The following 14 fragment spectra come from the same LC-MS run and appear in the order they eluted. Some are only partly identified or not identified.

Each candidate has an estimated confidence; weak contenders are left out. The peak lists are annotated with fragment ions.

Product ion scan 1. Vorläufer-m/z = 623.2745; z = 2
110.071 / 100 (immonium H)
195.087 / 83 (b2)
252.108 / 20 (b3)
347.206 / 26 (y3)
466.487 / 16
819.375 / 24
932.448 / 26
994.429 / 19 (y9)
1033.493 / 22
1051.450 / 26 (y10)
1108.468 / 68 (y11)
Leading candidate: HGGPFC(cam)AGDATR
Reliability: 90%

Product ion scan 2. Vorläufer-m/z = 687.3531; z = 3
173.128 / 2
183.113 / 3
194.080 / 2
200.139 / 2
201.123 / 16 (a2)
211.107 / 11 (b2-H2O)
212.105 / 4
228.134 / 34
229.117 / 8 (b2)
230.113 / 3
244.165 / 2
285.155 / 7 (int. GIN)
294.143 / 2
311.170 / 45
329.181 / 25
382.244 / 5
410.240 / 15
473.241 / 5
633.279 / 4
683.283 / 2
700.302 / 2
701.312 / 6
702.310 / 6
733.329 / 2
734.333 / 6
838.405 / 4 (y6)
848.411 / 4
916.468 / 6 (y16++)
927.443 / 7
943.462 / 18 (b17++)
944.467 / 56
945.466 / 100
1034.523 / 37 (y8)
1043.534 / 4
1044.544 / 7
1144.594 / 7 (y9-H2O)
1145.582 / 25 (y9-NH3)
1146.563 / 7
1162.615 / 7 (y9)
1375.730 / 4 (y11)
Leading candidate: VENGDGINVKPVYKENER
Reliability: 45%
Other possibilities: VENGDGLNVKPVYKENER (45%)

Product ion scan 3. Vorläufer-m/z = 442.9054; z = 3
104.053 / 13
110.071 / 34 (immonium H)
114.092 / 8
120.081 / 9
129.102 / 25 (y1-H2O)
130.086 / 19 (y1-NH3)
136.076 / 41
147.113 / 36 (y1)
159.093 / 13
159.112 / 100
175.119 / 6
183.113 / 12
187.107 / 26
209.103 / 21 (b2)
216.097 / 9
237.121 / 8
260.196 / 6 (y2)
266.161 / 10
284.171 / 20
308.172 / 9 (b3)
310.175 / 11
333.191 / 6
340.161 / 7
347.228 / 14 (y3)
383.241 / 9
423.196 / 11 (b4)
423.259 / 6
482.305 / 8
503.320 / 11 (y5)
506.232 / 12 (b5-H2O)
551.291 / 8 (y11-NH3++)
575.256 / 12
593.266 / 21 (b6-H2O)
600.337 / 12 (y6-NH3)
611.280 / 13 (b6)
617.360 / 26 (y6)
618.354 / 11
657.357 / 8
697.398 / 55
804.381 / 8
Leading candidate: HAVDTSVNGVSIK
Reliability: 99%

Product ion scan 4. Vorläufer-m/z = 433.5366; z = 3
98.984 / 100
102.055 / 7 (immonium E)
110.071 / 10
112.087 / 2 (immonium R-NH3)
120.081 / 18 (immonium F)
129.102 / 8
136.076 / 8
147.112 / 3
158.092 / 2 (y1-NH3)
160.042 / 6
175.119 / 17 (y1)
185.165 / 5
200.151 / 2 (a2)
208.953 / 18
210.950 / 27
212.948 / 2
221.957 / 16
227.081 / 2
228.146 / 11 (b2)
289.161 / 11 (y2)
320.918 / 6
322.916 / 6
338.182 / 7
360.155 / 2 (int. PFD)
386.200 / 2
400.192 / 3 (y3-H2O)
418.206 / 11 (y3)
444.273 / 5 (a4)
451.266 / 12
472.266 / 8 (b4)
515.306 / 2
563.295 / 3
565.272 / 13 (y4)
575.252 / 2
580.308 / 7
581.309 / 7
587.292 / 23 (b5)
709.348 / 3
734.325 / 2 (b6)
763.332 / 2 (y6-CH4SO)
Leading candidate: RAPFDM(ox)FENR
Reliability: 99%

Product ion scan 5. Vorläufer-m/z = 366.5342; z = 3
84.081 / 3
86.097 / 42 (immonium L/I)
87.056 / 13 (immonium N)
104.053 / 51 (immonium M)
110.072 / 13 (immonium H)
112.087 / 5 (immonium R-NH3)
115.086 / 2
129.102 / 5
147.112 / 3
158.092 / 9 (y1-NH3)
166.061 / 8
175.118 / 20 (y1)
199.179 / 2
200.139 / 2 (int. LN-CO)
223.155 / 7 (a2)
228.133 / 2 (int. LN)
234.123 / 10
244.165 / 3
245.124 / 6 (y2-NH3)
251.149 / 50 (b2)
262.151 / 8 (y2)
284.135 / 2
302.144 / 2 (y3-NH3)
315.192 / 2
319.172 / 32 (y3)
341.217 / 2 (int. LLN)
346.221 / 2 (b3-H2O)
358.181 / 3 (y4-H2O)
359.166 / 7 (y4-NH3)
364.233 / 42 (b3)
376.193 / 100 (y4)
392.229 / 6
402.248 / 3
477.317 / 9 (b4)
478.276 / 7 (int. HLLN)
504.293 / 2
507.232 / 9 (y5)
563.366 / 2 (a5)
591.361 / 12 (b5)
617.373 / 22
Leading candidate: LHLLNMGGSR
Reliability: 99%

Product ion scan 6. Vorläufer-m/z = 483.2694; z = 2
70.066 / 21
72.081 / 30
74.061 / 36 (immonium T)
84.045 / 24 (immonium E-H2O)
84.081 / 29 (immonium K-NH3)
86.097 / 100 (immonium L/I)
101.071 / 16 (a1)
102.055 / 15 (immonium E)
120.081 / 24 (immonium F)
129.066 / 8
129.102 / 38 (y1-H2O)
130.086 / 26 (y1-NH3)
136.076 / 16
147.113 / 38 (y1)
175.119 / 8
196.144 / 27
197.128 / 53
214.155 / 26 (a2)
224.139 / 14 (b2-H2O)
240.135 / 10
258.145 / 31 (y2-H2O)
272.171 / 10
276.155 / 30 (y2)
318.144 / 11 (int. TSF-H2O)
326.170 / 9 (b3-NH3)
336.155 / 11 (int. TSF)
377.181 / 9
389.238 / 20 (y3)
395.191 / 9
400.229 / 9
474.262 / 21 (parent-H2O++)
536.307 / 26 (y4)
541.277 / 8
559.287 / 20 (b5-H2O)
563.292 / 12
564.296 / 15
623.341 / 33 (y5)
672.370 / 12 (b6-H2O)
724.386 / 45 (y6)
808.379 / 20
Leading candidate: QLTSFIEK
Reliability: 99%

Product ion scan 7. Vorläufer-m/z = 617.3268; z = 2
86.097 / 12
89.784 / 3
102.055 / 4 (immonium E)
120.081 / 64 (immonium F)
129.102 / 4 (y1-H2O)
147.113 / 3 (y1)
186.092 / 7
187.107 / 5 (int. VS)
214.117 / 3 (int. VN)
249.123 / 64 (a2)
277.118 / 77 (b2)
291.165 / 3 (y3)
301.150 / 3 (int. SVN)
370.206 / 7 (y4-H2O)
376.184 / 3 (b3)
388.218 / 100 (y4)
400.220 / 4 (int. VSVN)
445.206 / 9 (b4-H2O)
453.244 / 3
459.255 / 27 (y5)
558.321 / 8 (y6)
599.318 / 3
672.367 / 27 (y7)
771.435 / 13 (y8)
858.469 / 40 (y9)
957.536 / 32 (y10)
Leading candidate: FEVSVNVAPGSK
Reliability: 99%

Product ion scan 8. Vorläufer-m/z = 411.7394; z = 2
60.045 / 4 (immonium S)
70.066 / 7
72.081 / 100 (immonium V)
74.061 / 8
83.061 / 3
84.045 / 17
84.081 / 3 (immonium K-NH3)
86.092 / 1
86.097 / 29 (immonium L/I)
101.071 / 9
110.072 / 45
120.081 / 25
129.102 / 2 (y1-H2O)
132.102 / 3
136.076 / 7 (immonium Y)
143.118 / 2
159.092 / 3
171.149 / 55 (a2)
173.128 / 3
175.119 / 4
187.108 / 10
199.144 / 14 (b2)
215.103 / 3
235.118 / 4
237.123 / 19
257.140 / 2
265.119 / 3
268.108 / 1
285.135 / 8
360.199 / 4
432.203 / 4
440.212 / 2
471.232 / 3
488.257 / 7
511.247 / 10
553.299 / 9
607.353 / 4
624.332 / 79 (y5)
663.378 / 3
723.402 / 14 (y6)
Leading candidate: VVNSYLK
Reliability: 55%

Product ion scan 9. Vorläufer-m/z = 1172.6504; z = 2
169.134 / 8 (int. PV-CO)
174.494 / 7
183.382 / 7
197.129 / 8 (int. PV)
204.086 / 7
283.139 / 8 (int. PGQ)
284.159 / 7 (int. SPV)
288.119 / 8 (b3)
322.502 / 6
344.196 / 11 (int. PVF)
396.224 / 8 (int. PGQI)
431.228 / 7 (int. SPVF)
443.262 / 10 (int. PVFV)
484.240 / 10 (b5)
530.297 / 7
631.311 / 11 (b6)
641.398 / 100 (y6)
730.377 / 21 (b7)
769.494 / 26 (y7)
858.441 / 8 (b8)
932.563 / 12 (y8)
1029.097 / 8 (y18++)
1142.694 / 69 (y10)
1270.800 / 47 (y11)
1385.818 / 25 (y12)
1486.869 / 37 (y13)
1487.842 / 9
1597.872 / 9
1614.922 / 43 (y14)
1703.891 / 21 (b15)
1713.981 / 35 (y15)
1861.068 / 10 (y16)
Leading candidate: AESPVFVQTDKPIYKPGQIVK
Reliability: 99%

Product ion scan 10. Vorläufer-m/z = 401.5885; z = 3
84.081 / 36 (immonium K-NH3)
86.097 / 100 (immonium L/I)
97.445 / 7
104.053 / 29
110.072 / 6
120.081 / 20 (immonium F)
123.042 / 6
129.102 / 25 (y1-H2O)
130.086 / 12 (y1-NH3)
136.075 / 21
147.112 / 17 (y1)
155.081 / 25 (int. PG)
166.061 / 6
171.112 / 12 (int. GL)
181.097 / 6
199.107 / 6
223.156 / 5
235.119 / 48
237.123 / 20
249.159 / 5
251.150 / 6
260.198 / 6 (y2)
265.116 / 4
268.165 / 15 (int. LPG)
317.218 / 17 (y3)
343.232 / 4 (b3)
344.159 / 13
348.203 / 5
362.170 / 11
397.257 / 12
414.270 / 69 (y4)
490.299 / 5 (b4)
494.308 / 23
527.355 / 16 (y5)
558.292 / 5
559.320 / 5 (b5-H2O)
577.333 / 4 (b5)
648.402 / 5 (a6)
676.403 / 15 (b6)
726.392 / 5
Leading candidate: KTLFSVLPGLK
Reliability: 99%

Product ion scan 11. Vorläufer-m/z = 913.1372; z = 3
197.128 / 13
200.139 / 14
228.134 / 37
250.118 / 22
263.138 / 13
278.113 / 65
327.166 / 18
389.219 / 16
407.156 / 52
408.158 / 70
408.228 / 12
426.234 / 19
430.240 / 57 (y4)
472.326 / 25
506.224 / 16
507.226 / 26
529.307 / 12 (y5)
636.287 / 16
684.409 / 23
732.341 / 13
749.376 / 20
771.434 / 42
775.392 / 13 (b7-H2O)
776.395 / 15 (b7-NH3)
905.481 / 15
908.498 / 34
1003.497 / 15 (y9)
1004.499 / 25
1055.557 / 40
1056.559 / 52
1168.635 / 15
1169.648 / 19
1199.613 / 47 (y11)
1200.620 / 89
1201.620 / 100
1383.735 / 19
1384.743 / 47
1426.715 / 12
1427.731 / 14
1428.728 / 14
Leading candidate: EKLFSSTYQNINIPVTQNMVPSAR
Reliability: 60%
Looks chimeric with: GVTSVSQIFHSPDLAIR [z=2] - 472.326 y4, 684.409 y6, 771.434 y7, 908.498 y8, 1055.557 y9, 1383.735 y12

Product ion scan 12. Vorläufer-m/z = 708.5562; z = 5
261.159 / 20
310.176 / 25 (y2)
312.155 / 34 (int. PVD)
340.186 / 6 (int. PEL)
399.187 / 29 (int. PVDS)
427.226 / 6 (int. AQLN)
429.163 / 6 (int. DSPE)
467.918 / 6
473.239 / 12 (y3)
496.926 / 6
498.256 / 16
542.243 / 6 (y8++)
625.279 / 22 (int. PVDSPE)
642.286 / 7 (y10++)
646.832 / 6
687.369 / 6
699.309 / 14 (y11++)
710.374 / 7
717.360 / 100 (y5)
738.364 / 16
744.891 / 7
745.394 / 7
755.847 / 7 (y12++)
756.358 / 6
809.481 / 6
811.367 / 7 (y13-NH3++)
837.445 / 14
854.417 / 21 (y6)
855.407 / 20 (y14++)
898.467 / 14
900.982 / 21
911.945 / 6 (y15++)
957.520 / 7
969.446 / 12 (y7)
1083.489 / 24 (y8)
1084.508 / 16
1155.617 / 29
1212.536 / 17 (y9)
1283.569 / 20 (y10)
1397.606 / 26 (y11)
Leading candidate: DIPVDSPELKEVLGHSIAQLNAENDHPFYYK
Reliability: 90%

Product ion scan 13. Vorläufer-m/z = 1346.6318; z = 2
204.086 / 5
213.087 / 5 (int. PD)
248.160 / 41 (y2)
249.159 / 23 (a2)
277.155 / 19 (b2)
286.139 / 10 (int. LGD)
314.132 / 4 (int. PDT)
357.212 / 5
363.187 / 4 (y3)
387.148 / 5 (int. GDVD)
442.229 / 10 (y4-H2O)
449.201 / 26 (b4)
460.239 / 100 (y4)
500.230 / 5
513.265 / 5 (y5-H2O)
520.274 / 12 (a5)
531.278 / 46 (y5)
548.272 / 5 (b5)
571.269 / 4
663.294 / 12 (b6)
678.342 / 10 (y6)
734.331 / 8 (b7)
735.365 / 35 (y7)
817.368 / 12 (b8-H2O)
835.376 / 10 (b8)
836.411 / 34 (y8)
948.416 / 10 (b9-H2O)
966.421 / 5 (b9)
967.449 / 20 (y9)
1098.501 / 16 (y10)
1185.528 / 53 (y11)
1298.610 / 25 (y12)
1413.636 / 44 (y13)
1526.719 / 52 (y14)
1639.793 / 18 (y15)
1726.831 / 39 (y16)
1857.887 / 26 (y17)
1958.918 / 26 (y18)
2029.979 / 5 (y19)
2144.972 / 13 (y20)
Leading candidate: YLGDVDATMSILDISMMTGFAPDTK
Reliability: 99%

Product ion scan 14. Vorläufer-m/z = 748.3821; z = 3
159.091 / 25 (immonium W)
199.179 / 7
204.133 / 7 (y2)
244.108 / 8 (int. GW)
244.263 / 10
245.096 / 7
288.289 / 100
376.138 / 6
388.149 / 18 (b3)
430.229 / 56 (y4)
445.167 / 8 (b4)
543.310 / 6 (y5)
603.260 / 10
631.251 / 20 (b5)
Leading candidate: (pyro)-QEFGWIIPMM(ox)LQNLLPEGK
Reliability: 50%
Other possibilities: (pyro)-QEFGWIIPM(ox)MLQNLLPEGK (40%)

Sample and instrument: Digestion was done with trypsin. Spectrometer: Q Exactive Plus.